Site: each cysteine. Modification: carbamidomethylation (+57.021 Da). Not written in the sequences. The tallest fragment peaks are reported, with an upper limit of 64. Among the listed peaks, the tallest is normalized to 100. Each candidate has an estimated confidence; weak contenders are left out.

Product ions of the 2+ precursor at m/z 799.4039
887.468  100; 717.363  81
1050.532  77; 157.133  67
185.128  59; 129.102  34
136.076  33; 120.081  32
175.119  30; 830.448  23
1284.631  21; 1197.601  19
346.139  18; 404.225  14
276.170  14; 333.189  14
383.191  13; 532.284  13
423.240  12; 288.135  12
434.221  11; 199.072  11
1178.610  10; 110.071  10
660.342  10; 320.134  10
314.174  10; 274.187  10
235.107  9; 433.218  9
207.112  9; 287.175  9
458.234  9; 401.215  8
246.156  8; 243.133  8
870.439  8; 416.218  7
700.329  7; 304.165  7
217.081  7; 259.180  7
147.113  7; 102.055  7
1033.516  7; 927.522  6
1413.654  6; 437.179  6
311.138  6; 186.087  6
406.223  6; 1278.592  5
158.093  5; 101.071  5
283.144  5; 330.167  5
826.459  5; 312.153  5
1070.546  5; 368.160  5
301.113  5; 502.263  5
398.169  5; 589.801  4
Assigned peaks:
- 101.071: Imm-Q
- 102.055: Imm-E
- 120.081: Imm-F
- 136.076: Imm-Y
- 157.133: a(2)
- 158.093: y(1)-NH3
- 175.119: y(1)
- 185.128: b(2)
- 186.087: GQ internal
- 199.072: ES-H2O internal
- 207.112: SF-CO internal
- 217.081: ES internal
- 235.107: SF internal
- 243.133: LE internal
- 246.156: y(2)
- 283.144: FY-CO internal
- 311.138: FY internal
- 312.153: LES-H2O internal
- 314.174: b(3)
- 330.167: LES internal
- 333.189: y(3)
- 368.160: FYG internal
- 383.191: b(4)-H2O
- 398.169: SFY internal
- 404.225: y(4)
- 532.284: y(5)
- 660.342: y(6)
- 717.363: y(7)
- 830.448: y(8)
- 870.439: y(9)-NH3
- 887.468: y(9)
- 1050.532: y(10)
- 1197.601: y(11)
- 1284.631: y(12)
Hits:
* ALESFYGLGQQASAR - 0.99
Modified residues: none; Theoretical neutral mass: 1596.7896 Da; Mass error: +2.3 ppm; Share of listed intensity explained: 73%; Backbone bonds with an ion: 13 of 14; Organism: Neurospora crassa

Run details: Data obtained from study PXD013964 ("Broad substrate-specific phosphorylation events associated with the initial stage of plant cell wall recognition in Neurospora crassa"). Sample origin: Neurospora crassa. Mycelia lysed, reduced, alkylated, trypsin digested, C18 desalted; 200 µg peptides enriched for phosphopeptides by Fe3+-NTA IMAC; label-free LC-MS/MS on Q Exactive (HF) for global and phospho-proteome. Sample conditions: strain: FGSC 2489; genotype: wild type; medium: Vogel's salts, pre-grown on 2% sucrose; treatment: glucomannodextrins; dose: 2 mM; time: 2 minute. The proteins underwent trypsin digestion.